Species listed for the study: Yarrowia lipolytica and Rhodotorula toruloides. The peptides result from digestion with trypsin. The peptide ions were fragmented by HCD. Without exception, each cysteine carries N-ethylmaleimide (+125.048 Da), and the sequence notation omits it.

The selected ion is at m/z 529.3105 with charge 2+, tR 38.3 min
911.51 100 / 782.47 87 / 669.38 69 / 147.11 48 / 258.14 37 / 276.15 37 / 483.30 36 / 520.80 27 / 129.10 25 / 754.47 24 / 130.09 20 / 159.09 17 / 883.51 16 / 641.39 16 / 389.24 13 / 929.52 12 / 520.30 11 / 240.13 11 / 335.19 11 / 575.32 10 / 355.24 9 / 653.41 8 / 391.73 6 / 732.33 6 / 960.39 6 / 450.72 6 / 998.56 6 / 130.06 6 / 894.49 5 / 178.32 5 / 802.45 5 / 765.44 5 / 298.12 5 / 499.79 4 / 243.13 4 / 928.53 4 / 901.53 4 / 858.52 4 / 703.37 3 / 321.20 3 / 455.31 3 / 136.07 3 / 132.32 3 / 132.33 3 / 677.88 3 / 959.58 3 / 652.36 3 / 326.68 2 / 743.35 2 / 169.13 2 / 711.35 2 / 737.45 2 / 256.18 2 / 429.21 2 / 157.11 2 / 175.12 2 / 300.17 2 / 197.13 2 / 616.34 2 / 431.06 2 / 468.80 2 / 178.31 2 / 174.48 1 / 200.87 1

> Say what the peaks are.
147.11 y(1)+ +K, 276.15 y(2)+ +E, 389.24 y(3)+ +L, 575.32 y(4)+ +W, 703.37 y(5)+ +Q, 802.45 y(6)+ +V, 256.18 b(2)+ +RV, 355.24 b(3)+ +V, 483.30 b(4)+ +Q, 669.38 b(5)+ +W, 335.19 b(5)++, 782.47 b(6)+ +L, 391.73 b(6)++, 911.51 b(7)+ +E, 129.10 y(1)-H2O+, 130.09 y(1)-NH3+, 258.14 y(2)-H2O+, 652.36 b(5)-NH3+, 326.68 b(5)-NH3++, 765.44 b(6)-NH3+, 894.49 b(7)-NH3+, 455.31 a(4)+, 641.39 a(5)+, 754.47 a(6)+, 883.51 a(7)+, 520.30 prec-H2O++, 520.80 prec-NH3++, 243.13 internal LE, 300.17 internal WL, 429.21 internal WLE, 159.09 imm(W)

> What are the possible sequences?
#1 RVVQWLEK	99%

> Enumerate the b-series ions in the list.
b2, b3, b4, b5, b6 and b7.

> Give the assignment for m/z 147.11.
Peak m/z 147.11 -> y(1)+: the last residue (K), charge 1+.

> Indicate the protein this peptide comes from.
Histone deacetylase interacting domain-containing protein (AAT19DRAFT_15878, A0A2T0A540, Rhodotorula toruloides), residues 1396 to 1403; the same sequence is also encoded elsewhere (other genes: 1).

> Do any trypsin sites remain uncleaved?
Uncut after R1; total 1.